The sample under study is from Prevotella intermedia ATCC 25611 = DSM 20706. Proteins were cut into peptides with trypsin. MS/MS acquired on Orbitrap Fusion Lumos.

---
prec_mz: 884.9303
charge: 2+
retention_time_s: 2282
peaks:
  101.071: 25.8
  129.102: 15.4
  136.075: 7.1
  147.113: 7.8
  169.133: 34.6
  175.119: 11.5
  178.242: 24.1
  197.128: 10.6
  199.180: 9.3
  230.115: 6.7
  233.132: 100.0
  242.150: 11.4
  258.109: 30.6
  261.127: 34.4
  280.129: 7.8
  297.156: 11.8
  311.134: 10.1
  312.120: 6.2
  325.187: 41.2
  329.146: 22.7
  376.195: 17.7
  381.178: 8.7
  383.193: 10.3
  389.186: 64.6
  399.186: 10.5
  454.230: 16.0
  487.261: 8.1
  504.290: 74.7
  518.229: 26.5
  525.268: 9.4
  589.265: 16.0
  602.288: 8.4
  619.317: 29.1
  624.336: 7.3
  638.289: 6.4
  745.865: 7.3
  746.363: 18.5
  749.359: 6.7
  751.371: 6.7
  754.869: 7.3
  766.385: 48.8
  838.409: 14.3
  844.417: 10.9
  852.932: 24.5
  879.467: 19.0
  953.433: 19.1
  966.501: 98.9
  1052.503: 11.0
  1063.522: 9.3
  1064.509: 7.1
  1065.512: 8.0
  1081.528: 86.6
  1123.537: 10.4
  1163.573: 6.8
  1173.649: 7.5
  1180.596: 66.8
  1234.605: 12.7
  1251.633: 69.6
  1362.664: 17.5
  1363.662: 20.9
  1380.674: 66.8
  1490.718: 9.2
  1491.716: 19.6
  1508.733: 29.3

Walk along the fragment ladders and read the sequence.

The precursor, m/z 884.9303 with charge state 2+, has neutral mass 1767.846 Da.

y series, C-terminal residue first, counted from water plus a proton (19.018):
y1 147.113: +128.095 = K
y ion 504.290: +357.177 = a gap, not read here
y ion 619.317: +115.027 = D
y ion 766.385: +147.068 = F
y ion 879.467: +113.082 = L/I
y ion 966.501: +87.034 = S
y ion 1081.528: +115.027 = D
y ion 1180.596: +99.068 = V
y ion 1251.633: +71.037 = A
y ion 1380.674: +129.041 = E
y ion 1508.733: +128.059 = Q
Delta (MH+ - last y): 260.12 = a gap that fits L/I + M(+15.99), or P + Y (order open)

b series (read from the N-terminus; start 1.007, a proton):
b2 261.127: +260.120 = a gap that fits L/I + M(+15.99), or P + Y (order open)
b3 389.186: +128.059 = Q
b4 518.229: +129.043 = E
b5 589.265: +71.036 = A

Combined: {260.120}QEAVDSLFD{357.177}K. These steps give only the mass of each gap. L stands for leucine or isoleucine, which have the same mass.

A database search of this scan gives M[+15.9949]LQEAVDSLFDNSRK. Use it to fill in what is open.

Gap 260.120 -> M[+15.9949]L (260.119)
Gap 357.177 -> NSR (357.176)
Calculated mass 1767.846 Da; observed 1767.846 Da.

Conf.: 99%
Ions assigned: 147.113 is y1, 504.290 is y4, 619.317 is y5, 766.385 is y6, 879.467 is y7, 966.501 is y8, 1081.528 is y9, 1180.596 is y10, 1251.633 is y11, 1380.674 is y12, 1508.733 is y13, 754.869 is y13++, 261.127 is b2, 389.186 is b3, 518.229 is b4, 589.265 is b5, 129.102 is y1-H2O, 487.261 is y4-NH3, 602.288 is y5-NH3, 749.359 is y6-NH3, 1063.522 is y9-H2O, 1064.509 is y9-NH3, 1163.573 is y10-NH3, 1234.605 is y11-NH3, 1362.664 is y12-H2O, 1490.718 is y13-H2O, 1491.716 is y13-NH3, 745.865 is y13-H2O++, 746.363 is y13-NH3++, 197.128 is b2-CH4SO, 325.187 is b3-CH4SO, 454.230 is b4-CH4SO, 525.268 is b5-CH4SO, 624.336 is b6-CH4SO, 233.132 is a2, 852.932 is precursor-CH4SO++, 230.115 is internal-QE-CO, 242.150 is internal-LQ, 258.109 is internal-QE, 311.134 is internal-QEA-H2O, 329.146 is internal-QEA, 101.071 is immonium Q, 1065.512 is y9-NH3 13C, 1363.662 is y12-H2O 13C